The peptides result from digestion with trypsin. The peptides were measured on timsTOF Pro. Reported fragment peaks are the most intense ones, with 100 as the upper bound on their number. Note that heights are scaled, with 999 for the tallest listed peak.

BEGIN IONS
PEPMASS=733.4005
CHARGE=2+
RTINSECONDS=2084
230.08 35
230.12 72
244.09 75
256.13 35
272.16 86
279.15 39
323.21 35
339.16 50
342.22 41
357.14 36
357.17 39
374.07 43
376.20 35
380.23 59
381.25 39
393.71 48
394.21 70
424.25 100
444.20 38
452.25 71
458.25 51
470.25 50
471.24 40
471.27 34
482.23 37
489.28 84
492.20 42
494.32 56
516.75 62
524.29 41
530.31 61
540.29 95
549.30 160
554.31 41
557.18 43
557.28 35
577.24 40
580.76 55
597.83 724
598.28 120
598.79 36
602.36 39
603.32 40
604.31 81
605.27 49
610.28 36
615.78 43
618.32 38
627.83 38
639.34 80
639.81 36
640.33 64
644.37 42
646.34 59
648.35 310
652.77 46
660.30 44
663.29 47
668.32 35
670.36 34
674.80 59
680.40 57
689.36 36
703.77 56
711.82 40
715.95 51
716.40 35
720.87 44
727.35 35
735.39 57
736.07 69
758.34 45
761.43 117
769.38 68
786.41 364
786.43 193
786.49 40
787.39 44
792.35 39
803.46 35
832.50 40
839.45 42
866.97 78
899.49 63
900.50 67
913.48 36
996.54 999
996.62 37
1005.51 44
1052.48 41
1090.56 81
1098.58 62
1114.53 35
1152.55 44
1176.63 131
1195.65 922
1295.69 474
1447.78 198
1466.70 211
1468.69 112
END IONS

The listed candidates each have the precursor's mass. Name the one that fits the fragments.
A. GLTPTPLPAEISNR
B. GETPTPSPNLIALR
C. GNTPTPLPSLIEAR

(A)

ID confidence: confident
Peak identities:
mz,ion
376.20,y3 +SNR
489.28,y4 +I
618.32,y5 +E
689.36,y6 +A
786.41,y7 +P
393.71,y7^2
899.49,y8 +L
996.54,y9 +P
549.30,y10^2 +T
597.83,y11^2 +P
1295.69,y12 +T
648.35,y12^2
272.16,b3 +GLT
470.25,b5 +PT
680.40,b7 +PL
471.27,y4-H2O
769.38,y7-NH3
540.29,y10-H2O^2
1176.63,y11-H2O
639.34,y12-H2O^2
452.25,b5-H2O
900.50,y8 iso1